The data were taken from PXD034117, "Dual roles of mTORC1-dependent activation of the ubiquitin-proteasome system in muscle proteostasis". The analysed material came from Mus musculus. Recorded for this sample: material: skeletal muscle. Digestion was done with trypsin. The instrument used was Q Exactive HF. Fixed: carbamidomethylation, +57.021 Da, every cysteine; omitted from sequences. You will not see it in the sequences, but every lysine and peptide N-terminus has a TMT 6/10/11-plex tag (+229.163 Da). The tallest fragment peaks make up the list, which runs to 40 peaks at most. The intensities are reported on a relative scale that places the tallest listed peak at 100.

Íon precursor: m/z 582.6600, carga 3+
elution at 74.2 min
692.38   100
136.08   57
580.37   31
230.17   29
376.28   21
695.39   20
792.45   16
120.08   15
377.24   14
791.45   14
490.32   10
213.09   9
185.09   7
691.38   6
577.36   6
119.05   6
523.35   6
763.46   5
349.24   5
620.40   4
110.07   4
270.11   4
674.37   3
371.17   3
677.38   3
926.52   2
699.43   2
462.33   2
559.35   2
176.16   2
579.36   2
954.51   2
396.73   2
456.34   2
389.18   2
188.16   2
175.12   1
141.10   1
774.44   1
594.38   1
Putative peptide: FLSDVYPDGFK (confidence 0.99)
Modified residues: only the fixed ones | Theoretical neutral mass: 1744.9442 Da | Share of listed intensity explained: 91% | Cleavages seen: 10 of 10 | Protein's organism: Mus musculus | Measured neutral mass: 1744.958 Da | Order not fixed by the main ion series: none
Assignments: 376.28 is y1, 523.35 is y2, 580.37 is y3, 695.39 is y4, 792.45 is y5, 396.73 is y5^2, 377.24 is b1, 490.32 is b2, 577.36 is b3, 692.38 is b4, 791.45 is b5, 954.51 is b6, 677.38 is y4-H2O, 774.44 is y5-H2O, 559.35 is b3-H2O, 674.37 is b4-H2O, 349.24 is a1, 462.33 is a2, 763.46 is a5, 926.52 is a6, 185.09 is int. PD-CO, 213.09 is int. PD, 270.11 is int. PDG, 120.08 is imm(F), 136.08 is imm(Y), 230.17 is whole tag